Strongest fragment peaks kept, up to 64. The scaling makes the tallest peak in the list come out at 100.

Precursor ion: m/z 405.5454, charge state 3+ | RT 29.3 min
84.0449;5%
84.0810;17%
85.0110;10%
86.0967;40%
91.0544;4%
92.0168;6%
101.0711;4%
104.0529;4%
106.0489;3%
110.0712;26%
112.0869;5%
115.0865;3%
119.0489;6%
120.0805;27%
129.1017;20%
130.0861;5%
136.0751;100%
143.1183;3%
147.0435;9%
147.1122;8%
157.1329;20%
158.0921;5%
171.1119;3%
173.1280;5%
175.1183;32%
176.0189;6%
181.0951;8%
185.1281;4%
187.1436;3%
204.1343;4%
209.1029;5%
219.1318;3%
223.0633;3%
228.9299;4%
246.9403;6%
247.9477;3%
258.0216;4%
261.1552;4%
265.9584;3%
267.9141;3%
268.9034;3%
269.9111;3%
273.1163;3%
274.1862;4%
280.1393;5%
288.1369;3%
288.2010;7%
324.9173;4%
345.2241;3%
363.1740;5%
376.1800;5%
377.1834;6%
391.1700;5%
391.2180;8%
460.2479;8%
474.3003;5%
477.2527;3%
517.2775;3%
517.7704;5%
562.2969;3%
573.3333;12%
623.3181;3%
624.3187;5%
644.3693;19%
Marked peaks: 136.08 = imm. Y, 86.10 = imm. L/I, 175.12 = y1, 110.07 = imm. H, 157.13 = internal AL-CO, 644.37 = y6, 573.33 = y5, 391.22 = y7^2+, 460.25 = y4, 112.09 = imm. R-NH3, 209.10 = internal AH, 158.09 = y1-NH3, 517.77 = y10-NH3^2+, 280.14 = internal AAH, 84.04 = imm. Q-NH3, 185.13 = internal AL, 101.07 = imm. Q, 517.28 = y10-H2O^2+, 273.12 = y2-NH3, 171.11 = internal LG, 143.12 = internal LG-CO
Potential peptides: {"YQAAHALGIDR": "high, 99%"}
Modifications: none
Monoisotopic mass: 1213.6204 Da
Precursor mass error: -4.9 ppm
Share of listed intensity explained: 56%
Cleavages seen: 5 of 10
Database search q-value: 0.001
Source protein: Transcriptional regulatory protein ZraR (zraR, A0A0K2GHG5)
Observed mass: 1213.614 Da

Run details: Material from Nitrospira moscoviensis was analysed. Conditions of this sample: run type: fraction series; strain: M-1; genome: NZ_CP011801.1; material: cells; medium: NOB mineral salts medium with nitrite; setting: membrane bioreactor, steady state; extract: soluble protein fraction, high pH reversed-phase fractionated; fraction: high pH fraction 3. The proteins underwent trypsin digestion. Mass spectrometer used: Q Exactive.